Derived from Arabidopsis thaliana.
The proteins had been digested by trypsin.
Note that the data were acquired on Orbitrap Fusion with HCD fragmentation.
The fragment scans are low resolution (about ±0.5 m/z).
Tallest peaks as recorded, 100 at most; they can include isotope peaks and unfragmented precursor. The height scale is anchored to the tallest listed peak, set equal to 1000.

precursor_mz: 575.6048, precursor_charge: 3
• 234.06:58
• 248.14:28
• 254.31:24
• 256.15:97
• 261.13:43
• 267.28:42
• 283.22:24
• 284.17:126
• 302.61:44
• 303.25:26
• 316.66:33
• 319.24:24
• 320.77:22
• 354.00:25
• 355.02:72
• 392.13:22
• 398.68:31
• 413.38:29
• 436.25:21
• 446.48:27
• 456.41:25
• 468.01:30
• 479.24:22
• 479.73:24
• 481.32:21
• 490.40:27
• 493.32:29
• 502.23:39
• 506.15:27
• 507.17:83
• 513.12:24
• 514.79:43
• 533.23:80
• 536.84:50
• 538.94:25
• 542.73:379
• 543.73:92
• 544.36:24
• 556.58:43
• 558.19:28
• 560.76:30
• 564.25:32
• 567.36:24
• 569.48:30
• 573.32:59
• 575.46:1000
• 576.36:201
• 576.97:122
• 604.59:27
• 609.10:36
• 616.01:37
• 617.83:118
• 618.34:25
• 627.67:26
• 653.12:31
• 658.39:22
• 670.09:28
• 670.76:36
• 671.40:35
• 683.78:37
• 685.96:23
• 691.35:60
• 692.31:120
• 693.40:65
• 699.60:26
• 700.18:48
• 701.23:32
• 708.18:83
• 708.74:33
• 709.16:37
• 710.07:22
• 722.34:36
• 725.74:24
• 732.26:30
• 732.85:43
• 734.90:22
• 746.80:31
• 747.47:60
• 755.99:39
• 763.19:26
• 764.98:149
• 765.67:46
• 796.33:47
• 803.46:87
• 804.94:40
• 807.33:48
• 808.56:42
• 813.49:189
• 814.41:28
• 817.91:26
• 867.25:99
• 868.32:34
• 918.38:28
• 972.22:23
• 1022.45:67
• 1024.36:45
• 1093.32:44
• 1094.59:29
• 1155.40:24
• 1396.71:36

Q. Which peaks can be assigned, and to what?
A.
  261.13 y2 +NK
  392.13 y3 +M
  507.17 y4 +D
  254.31 y4^2
  692.31 y6 +GQ
  807.33 y7 +D
  1022.45 y9 +SQ
  1093.32 y10 +A
  616.01 y11^2 +H
  708.18 y13^2 +GQ
  764.98 y14^2 +L
  813.49 y15^2 +P
  542.73 y15^3
  316.66 b6^2
  732.85 b14^2
  618.34 y5-NH3
  755.99 y14-H2O^2
  693.40 y6 isotope

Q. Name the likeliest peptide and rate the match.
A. VPLGQHASQDGQDMNK
Estimated confidence: 0.99

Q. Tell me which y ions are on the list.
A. y2, y3, y4, y6, y7, y9, y10, y11, y13, y14 and y15.

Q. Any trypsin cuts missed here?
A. Zero missed sites.

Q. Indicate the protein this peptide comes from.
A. Callose synthase 10 (CALS10, Q9SJM0), residues 783 to 798; it is shared, with other genes numbering 2.